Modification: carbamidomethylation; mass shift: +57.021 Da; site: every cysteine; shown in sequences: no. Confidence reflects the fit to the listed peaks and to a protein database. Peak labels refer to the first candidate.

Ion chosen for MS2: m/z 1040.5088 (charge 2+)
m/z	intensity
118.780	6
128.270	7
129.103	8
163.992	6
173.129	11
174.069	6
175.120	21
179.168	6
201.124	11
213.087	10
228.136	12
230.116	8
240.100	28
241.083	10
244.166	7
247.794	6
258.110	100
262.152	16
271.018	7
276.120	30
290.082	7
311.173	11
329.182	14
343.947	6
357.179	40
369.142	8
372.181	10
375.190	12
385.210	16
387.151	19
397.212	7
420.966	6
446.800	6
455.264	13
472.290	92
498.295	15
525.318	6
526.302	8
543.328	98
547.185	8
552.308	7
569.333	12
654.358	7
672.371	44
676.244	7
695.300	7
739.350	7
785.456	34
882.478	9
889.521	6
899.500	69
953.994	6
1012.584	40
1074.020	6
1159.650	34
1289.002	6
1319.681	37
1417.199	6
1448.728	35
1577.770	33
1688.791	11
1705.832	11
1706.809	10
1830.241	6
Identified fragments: internal TV-CO (173.129), y1 (175.120), internal TV (201.124), internal VQ (228.136), b3-H2O (258.110), y2 (262.152), b3 (276.120), internal EC (290.082), internal TVQ-H2O (311.173), internal TVQ (329.182), b4-H2O (357.179), internal QEE-H2O (369.142), b4 (375.190), internal QEE (387.151), y4-NH3 (455.264), y4 (472.290), y5-H2O (525.318), y5-NH3 (526.302), y5 (543.328), internal QEEC (547.185), y6-H2O (654.358), y6 (672.371), y7 (785.456), y8-NH3 (882.478), y8 (899.500), y9 (1012.584), y10 (1159.650), y11 (1319.681), y12 (1448.728), y13 (1577.770), y14-NH3 (1688.791), y14 (1705.832)
Leading candidate: SSTVQEECFLNLEAPISR - 0.99
Theoretical neutral mass: 2078.9943 Da | Mass error: +4.2 ppm | Backbone bonds with an ion: 14 of 17 | Protein match: 2-oxoisovalerate dehydrogenase subunit beta, mitochondrial (BCKDHB, P21953) | Protein positions: 342-359 | Taxon: Homo sapiens | Neutral mass: 2079.003 Da

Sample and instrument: The sample was obtained from Homo sapiens. Sample details: clinical group: histologically normal; time: adult; material: liver; extract: basic reversed-phase peptide fractionation; method: basic reversed-phase fractionation, LTQ Orbitrap Velos; fraction: 05. Fragmented by HCD.